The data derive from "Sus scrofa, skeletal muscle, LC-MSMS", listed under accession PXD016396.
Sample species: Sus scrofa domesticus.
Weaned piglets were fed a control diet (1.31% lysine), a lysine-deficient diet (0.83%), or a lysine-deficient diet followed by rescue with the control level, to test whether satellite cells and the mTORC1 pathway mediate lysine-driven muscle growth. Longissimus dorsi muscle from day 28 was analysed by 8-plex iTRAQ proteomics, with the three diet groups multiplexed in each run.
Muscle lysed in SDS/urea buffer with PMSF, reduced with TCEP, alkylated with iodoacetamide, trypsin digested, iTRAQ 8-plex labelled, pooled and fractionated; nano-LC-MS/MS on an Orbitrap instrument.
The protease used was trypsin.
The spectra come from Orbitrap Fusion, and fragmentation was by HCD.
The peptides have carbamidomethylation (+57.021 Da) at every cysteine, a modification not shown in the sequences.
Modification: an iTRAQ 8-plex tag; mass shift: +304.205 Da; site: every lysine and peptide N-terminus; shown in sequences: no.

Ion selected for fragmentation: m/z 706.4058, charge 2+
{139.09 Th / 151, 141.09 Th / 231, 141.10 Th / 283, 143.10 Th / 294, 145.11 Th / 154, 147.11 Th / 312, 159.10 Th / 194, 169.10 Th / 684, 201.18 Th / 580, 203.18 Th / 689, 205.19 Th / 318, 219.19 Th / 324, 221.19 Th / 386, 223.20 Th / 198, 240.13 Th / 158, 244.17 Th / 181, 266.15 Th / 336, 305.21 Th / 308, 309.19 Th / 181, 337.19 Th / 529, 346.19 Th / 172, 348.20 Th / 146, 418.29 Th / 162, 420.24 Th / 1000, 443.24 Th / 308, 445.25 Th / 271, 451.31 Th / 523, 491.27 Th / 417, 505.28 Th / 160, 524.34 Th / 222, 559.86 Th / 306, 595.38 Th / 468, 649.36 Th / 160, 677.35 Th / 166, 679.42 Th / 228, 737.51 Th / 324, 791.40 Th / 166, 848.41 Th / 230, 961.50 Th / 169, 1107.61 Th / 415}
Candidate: DAWNGLK
Certainty: secure, 99%
Next best: none found
Monoisotopic mass: 1410.8081 Da | Error: -7.8 ppm | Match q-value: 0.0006 | Cleavage: one end was not made by the enzyme | Residues whose order the peaks leave open: none
Fragment annotation: 420.24 [b1], 451.31 [y1], 491.27 [b2], 649.36 [a3], 677.35 [b3], 791.40 [b4], 848.41 [b5], 961.50 [b6]